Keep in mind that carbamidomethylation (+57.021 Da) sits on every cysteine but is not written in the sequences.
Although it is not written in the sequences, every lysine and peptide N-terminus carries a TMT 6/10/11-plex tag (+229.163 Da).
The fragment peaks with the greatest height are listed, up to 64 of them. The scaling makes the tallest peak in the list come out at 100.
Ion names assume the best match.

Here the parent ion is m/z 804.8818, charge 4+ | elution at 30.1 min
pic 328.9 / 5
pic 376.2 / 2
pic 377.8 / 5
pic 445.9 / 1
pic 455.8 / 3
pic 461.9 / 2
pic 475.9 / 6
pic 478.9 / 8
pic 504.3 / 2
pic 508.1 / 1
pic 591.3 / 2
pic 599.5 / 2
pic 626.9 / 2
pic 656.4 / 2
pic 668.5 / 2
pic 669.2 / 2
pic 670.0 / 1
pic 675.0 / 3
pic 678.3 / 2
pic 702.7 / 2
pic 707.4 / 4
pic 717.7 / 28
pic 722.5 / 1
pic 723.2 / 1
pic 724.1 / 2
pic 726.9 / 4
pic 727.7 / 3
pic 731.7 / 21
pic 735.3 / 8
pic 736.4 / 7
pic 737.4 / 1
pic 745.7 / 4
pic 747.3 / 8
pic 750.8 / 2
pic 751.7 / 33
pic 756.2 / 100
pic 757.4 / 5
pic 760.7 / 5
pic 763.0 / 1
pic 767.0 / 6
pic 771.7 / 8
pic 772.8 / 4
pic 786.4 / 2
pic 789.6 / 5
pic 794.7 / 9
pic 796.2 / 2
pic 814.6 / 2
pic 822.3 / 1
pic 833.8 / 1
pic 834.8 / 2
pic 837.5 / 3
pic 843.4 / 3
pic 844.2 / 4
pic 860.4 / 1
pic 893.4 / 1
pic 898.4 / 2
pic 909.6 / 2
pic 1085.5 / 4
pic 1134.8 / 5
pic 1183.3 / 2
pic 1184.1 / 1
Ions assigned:
ion	m/z
b2-H3PO4++	328.9
b4++	475.9
y3+	591.3
b2-H3PO4+	656.4
y4+	678.3
b7-H3PO4++	717.7
y15-H2O+++ or y15-NH3+++	731.7
y16+++	756.2
y12++ or y13-H3PO4++	794.7
Interpretation: KS[Phospho]PVGKS[Phospho]PPS[Phospho]TGS[Phospho]TYGSSQK
Probability: 0.20
Alternatives: KS[Phospho]PVGKS[Phospho]PPST[Phospho]GS[Phospho]TYGSSQK (prob. 0.15); KS[Phospho]PVGKS[Phospho]PPSTGS[Phospho]T[Phospho]YGSSQK (prob. 0.15); KS[Phospho]PVGKS[Phospho]PPS[Phospho]TGST[Phospho]YGSSQK (prob. 0.10)
Observed mass: 3215.498 Da

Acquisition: This sample is of Homo sapiens origin. Experimental condition: strain: HEK293T; material: cells; extract: phosphopeptide enrichment (Fe-NTA); fraction: 6. Proteolysis was carried out with trypsin. Peptides were fragmented with CID and the spectra were recorded on Orbitrap Fusion Lumos. Fragment tolerance: 0.5 m/z.